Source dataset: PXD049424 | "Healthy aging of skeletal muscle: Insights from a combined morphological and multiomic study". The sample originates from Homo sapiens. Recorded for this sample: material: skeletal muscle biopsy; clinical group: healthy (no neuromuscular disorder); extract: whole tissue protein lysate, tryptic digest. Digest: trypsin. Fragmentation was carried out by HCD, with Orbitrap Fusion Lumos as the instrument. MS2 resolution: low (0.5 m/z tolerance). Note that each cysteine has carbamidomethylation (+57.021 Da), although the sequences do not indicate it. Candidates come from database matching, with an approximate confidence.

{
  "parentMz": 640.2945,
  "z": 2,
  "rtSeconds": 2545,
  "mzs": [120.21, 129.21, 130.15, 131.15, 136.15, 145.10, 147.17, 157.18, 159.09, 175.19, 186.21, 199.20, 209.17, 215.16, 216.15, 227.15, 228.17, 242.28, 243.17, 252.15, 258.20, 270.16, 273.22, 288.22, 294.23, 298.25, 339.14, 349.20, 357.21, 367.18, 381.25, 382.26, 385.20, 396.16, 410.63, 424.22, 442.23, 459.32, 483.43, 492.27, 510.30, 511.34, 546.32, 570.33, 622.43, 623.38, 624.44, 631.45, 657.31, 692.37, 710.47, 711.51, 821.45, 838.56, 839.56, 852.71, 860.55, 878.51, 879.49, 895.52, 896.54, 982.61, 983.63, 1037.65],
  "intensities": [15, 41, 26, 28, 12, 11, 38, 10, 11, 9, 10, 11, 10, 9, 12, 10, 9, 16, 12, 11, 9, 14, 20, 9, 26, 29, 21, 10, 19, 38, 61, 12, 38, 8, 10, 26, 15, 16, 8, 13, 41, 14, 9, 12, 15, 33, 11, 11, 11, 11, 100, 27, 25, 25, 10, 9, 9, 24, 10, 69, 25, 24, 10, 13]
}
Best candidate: (pyro)-QDASGQSLESFK
Confidence: 99%
Formula: C54H82N14O22; Calculated monoisotopic mass: 1278.5728 Da; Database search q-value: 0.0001; Organism: Homo sapiens; Observed mass: 1278.574 Da; Order not shown by the fragments: Q1-D2
Annotated peaks: 120.21 [Imm-F] | 129.21 [y1-H2O] | 147.17 [y1] | 199.20 [a2] | 209.17 [b2-H2O] | 227.15 [b2] | 270.16 [a3] | 294.23 [y2] | 298.25 [b3] | 357.21 [a4] | 367.18 [b4-H2O] | 381.25 [y3] | 382.26 [y3 isotope] | 385.20 [b4] | 424.22 [b5-H2O] | 442.23 [b5] | 510.30 [y4] | 511.34 [y4 isotope] | 570.33 [b6] | 623.38 [y5] | 624.44 [y5 isotope] | 631.45 [p-H2O++] | 657.31 [b7] | 710.47 [y6] | 711.51 [y6 isotope] | 821.45 [y7-NH3] | 838.56 [y7] | 839.56 [y7 isotope] | 878.51 [y8-NH3] | 879.49 [y8-NH3 isotope] | 895.52 [y8] | 896.54 [y8 isotope] | 982.61 [y9] | 983.63 [y9 isotope]